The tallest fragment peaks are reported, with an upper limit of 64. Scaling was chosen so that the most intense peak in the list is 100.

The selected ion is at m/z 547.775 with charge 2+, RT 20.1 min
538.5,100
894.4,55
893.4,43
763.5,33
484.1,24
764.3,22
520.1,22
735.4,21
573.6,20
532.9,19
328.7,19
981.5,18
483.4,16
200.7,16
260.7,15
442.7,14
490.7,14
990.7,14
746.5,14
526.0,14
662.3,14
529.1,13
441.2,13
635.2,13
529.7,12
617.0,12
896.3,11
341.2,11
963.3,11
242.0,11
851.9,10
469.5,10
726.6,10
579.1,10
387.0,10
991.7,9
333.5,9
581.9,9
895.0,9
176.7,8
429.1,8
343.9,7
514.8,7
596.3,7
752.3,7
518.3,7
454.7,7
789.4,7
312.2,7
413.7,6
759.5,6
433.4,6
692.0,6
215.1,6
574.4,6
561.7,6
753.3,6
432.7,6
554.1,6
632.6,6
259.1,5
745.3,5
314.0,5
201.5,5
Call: ISMTEVEGTK
How sure: confident
Other contenders: -
Modified residues: none
Chemical formula: C45H79N11O18S
Share of listed intensity explained: 27%
Protein: Pyruvate kinase (C8U37_10753, A0A2T5ILI6)
Residues: 92-101
Protein's organism: Trichococcus patagoniensis
Precursor neutral mass: 1093.535 Da
Residues the ladder does not order: E5-K10
Fragment matches: y6 at 662.3, y7 at 763.5, y8 at 894.4, y9 at 981.5, y7-H2O at 745.3, y9-H2O at 963.3, b3-H2O at 314.0, p-H2O²⁺ at 538.5

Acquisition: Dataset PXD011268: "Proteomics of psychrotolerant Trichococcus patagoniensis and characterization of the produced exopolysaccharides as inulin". The sample was obtained from Trichococcus patagoniensis. Sample conditions: strain: DSM 18806T; material: cells; treatment: growth at 0 °C; extract: French press lysate, in-gel tryptic digest; fraction: gel slice b. Peptides were generated by digestion with trypsin. For these measurements the instrument was LTQ Orbitrap and fragmentation was done by CID. Fragment tolerance: 0.5 m/z.